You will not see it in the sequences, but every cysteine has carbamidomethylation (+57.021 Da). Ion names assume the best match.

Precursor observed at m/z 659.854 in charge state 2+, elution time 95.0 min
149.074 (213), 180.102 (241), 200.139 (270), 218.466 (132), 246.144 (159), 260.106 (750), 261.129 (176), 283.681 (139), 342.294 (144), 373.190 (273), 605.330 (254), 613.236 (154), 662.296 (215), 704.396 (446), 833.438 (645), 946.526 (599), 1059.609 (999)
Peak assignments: y5 (605.330), y6 (704.396), y7 (833.438), y8 (946.526), y9 (1059.609), b2 (260.106), b3 (373.190)
Match: MQLLEVITTDR, 99%
Formula: C56H99N15O19S; Theoretical neutral mass: 1317.6962 Da; Explained intensity: 68%; Backbone bonds with an ion: 5 of 10; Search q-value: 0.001; From protein: Trifunctional enzyme subunit alpha, mitochondrial (RvY_16935-1, A0A1D1W0A0); Location: 522-532; Protein's organism: Ramazzottius varieornatus; Measured neutral mass: 1317.693 Da

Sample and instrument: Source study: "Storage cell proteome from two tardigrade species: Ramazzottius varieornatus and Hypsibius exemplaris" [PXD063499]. Species in the dataset: Ramazzottius varieornatus and Hypsibius exemplaris. The sample: material: storage cells; treatment: starved 48 h. For digestion, trypsin was used. Run on Orbitrap Exploris 480, fragmented with HCD.